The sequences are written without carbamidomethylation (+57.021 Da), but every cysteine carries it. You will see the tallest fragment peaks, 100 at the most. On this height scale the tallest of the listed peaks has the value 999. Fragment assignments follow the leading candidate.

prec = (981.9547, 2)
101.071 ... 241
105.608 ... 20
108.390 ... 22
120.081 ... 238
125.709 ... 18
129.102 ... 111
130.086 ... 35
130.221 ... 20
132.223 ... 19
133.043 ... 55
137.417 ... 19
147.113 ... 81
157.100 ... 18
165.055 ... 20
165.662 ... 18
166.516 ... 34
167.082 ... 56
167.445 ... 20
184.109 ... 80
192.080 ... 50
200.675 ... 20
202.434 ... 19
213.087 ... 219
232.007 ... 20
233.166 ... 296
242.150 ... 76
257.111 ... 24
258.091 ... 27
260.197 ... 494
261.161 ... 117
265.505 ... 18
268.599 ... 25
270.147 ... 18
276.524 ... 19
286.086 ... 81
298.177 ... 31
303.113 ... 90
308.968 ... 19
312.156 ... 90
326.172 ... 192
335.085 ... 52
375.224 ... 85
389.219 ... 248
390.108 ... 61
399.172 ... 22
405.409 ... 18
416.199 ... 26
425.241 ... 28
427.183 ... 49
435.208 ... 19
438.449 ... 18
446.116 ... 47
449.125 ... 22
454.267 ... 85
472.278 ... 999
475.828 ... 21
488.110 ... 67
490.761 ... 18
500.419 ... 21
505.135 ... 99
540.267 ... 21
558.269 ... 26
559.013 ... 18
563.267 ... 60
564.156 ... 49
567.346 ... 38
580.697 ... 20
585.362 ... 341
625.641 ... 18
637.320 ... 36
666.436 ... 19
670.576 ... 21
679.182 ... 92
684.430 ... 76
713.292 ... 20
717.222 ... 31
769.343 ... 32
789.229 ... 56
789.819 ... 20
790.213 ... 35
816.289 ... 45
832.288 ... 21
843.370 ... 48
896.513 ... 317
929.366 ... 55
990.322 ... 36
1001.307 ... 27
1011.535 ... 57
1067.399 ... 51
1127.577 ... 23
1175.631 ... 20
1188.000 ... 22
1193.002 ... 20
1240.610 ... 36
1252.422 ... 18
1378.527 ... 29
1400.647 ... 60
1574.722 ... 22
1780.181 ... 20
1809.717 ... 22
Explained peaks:
147.113 y1 +K
260.197 y2 +L
375.224 y3 +D
472.278 y4 +P
585.362 y5 +L
684.430 y6 +V
896.513 y8 +PD
1011.535 y9 +D
1240.610 y11 +ND
1400.647 y12 +C
563.267 b4
1067.399 b8
1378.527 b11 +PDV
129.102 y1-18
130.086 y1-17
454.267 y4-18
567.346 y5-18
213.087 internal DP
242.150 internal LQ
312.156 internal PDV
326.172 internal LPD
390.108 internal CND
425.241 internal PDVL
427.183 internal DPDV
505.135 internal CNDD
637.320 internal PDVLPD
101.071 immonium Q
120.081 immonium F
133.043 immonium C(cam)
Best match: (+43.01)-FLQMCNDDPDVLPDLK (0.98)
Modified residues: carbamylation on the N-terminus | Chemical formula: C84H131N21O29S2 | Theoretical neutral mass: 1961.8863 Da | Precursor mass error: +4.4 ppm | Intensity explained: 62% | Source protein: 2-oxoglutarate dehydrogenase complex component E1 (OGDH, Q02218) | Taxon: Homo sapiens

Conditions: Source organism: Homo sapiens. Recorded for this sample: clinical group: histologically normal; time: adult; material: heart; extract: SDS-PAGE gel protein fractionation; method: gel fractionation, LTQ Orbitrap Velos; fraction: 06. Enzyme used for proteolysis: trypsin. How were the ions fragmented? By HCD.